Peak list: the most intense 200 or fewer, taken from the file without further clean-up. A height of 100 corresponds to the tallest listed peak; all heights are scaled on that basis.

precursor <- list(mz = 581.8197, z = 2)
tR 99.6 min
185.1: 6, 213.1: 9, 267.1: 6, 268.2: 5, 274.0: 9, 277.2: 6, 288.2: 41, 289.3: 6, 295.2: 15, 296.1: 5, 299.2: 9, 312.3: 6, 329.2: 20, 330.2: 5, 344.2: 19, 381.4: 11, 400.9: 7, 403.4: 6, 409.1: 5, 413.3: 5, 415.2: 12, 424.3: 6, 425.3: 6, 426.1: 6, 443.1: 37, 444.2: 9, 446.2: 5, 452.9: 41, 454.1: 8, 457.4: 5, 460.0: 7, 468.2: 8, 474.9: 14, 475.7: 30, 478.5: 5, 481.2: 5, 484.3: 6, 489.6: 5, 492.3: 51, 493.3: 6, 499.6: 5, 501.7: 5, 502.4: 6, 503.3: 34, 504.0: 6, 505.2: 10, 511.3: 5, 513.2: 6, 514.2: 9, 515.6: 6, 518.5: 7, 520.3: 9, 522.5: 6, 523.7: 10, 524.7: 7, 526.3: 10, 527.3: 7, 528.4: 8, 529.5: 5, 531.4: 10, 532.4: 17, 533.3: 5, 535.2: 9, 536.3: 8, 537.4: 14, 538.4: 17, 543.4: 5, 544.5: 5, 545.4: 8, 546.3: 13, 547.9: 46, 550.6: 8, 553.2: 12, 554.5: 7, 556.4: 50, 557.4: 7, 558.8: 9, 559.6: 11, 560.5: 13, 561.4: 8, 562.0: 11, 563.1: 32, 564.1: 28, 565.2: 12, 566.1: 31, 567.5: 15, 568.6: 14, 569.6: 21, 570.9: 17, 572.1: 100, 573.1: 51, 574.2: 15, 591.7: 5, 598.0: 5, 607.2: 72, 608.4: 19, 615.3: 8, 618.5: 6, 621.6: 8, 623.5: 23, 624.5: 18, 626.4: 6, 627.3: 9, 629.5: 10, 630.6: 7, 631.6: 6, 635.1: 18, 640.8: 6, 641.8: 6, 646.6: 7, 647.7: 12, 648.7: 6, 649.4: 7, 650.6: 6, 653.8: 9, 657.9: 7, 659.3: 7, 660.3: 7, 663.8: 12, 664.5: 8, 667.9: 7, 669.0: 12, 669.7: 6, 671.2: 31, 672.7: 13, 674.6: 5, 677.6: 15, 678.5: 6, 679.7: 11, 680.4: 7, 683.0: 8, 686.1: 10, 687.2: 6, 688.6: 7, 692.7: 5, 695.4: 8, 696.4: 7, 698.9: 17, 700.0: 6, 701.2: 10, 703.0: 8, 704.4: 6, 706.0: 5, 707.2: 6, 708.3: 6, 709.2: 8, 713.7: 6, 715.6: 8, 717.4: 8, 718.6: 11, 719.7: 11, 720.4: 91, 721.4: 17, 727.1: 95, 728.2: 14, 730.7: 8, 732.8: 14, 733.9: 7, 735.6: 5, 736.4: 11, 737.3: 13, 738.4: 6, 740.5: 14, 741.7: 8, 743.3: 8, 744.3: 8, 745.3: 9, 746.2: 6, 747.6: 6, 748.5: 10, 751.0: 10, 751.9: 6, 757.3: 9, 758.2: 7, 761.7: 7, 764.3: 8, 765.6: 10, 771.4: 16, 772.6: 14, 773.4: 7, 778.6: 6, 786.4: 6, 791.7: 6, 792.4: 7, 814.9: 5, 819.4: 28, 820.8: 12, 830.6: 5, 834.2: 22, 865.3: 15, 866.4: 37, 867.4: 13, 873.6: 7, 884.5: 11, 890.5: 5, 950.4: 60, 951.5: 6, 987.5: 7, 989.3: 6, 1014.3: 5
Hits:
1. VIMVIDYPGR (prob. 99%)
Modifications: none
Theoretical neutral mass: 1161.6216 Da
Error: +2.8 ppm
Intensity explained: 23%
Bonds covered: 7 of 9
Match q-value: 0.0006
Measured neutral mass: 1161.625 Da
Order not shown by the fragments: P8-R10
Assigned peaks: a2 at 185.1 | b2 at 213.1 | y3 at 329.2 | b3 at 344.2 | a4 at 415.2 | b4-H2O at 425.3 | b4 at 443.1 | b4 M+1 at 444.2 | y8²⁺ at 475.7 | y4 at 492.3 | y4 M+1 at 493.3 | y9²⁺ at 532.4 | b5 at 556.4 | b5 M+1 at 557.4 | y5 at 607.2 | y5 M+1 at 608.4 | b6 at 671.2 | y6 at 720.4 | y6 M+1 at 721.4 | y7 at 819.4 | y8 at 950.4 | y8 M+1 at 951.5

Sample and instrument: Digestion protease: trypsin. Instrument: LTQ Orbitrap; fragmentation: CID. Expect fragment mass errors of up to 0.5 m/z.